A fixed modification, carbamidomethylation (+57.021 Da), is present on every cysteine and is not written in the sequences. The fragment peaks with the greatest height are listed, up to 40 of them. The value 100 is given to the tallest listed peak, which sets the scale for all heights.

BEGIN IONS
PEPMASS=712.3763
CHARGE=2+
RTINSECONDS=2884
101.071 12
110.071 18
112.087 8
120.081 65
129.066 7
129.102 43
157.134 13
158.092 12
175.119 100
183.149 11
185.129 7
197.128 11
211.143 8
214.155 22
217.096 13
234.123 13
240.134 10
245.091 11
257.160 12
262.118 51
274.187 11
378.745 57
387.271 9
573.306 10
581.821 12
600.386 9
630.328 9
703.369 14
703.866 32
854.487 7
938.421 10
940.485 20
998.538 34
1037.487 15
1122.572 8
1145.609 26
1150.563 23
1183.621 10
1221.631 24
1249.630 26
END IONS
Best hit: FNFGSDRNVIVR (99%)
Chemical formula: C63H98N20O18; Calculated monoisotopic mass: 1422.7368 Da; Bond coverage: 6 of 11; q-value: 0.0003; From protein: Galectin (DPMN_130760, A0A9D4H5P5); Residues: 220-231; Species: Dreissena polymorpha; Order not fixed by the main ion series: F1-N2, F3-D6, N8-V9
Annotated peaks: y1 +R = 175.119, y2 +V = 274.187, y3 +I = 387.271, y5 +NV = 600.386, y6 2+ +R = 378.745, y10 2+ = 581.821, b2 +FN = 262.118, b9 = 1037.487, b10 +I = 1150.563, b11 +V = 1249.630, y1-NH3 = 158.092, y2-NH3 = 257.160, y7-NH3 = 854.487, y9-NH3 = 998.538, y10-NH3 = 1145.609, y10-NH3 2+ = 573.306, y11-NH3 2+ = 630.328, b2-NH3 = 245.091, a2 = 234.123, a10 = 1122.572, a11 = 1221.631, prec-H2O 2+ = 703.369, prec-NH3 2+ = 703.866, imm(R-NH3) = 112.087, imm(F) = 120.081

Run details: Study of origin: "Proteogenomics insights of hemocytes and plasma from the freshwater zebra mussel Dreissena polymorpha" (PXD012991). Biological source: Dreissena polymorpha. enzyme=trypsin. The measurements were made on Q Exactive.